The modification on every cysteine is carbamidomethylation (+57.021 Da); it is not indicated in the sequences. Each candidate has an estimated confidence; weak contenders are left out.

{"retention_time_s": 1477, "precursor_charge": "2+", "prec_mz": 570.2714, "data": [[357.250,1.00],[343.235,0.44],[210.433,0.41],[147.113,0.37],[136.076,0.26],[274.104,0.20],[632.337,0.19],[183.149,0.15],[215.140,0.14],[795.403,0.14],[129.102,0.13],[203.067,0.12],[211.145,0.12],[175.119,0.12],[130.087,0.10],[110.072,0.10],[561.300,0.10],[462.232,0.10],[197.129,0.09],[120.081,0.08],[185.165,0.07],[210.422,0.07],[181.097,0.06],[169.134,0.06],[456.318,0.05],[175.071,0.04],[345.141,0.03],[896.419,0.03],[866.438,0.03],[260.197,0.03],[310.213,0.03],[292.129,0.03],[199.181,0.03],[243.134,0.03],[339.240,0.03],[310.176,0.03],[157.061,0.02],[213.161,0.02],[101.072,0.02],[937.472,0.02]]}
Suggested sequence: SDAAYAVSAER [99%]
Mods: none
Elemental formula: C47H74N14O19
Mass error: +2.4 ppm
Matched intensity: 26%
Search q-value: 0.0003
Precursor neutral mass: 1138.528 Da
Marked peaks:
immonium Y	136.076
a2	175.071
y1	175.119
b2	203.067
b3	274.104
b4	345.141
y4	462.232
y5	561.300
y6	632.337
y7	795.403
y8	866.438
y9	937.472

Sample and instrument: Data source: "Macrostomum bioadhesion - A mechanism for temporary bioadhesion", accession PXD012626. Taxonomy: Macrostomum lignano. The proteins had been digested by trypsin. Which instrument and fragmentation? Q Exactive and HCD.